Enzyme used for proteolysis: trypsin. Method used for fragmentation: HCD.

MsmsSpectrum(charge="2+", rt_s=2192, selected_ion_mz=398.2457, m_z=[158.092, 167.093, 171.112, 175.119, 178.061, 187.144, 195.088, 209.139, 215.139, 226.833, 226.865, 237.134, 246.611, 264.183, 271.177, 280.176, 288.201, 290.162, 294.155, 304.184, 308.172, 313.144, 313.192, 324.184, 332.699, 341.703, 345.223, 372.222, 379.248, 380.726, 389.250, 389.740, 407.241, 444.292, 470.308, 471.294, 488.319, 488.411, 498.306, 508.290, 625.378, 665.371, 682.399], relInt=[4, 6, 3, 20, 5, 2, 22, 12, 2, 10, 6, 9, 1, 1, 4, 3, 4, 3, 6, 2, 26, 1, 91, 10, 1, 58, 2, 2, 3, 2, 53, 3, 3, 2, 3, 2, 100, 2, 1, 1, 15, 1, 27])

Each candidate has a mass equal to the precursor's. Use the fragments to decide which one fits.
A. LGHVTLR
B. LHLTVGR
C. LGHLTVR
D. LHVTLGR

Chosen: A (LGHVTLR).

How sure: firm
Labelled peaks: 175.12 -> y1, 288.20 -> y2, 389.25 -> y3, 488.32 -> y4, 625.38 -> y5, 313.19 -> y5 2+, 682.40 -> y6, 341.70 -> y6 2+, 171.11 -> b2, 308.17 -> b3, 407.24 -> b4, 508.29 -> b5, 158.09 -> y1-NH3, 271.18 -> y2-NH3, 372.22 -> y3-NH3, 470.31 -> y4-H2O, 471.29 -> y4-NH3, 304.18 -> y5-H2O 2+, 665.37 -> y6-NH3, 332.70 -> y6-H2O 2+, 290.16 -> b3-H2O, 280.18 -> a3, 379.25 -> a4, 167.09 -> internal GH-CO, 187.14 -> internal TL-CO, 195.09 -> internal GH, 209.14 -> internal HV-CO, 215.14 -> internal TL, 237.13 -> internal HV, 294.16 -> internal GHV